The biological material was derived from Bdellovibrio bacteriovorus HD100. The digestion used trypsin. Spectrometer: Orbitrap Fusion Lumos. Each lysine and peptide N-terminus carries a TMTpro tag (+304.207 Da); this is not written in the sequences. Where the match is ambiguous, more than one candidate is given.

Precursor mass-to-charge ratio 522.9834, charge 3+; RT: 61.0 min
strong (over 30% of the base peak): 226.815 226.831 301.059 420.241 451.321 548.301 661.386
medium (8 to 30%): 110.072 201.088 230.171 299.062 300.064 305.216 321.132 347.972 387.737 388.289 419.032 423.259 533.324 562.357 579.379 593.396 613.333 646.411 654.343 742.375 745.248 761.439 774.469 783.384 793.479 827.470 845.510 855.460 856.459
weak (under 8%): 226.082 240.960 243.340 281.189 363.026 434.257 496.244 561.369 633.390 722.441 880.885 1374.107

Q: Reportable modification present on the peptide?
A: No modifications to list.

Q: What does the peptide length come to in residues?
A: The peptide is 9 residues long.

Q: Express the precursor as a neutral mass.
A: 1565.928 Da, i.e. (m/z − 1.00728) × 3.

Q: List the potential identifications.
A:
#1 DLLQAEAAK (99%)

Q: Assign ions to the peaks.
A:
y1+: 451.32
y3+: 593.40
y4+: 722.44
y5+: 793.48
b1+: 420.24
b2+: 533.32
b3+: 646.41
b4+: 774.47
b5+: 845.51
tag ion: 305.22

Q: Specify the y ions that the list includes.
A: y1, y3, y4 and y5.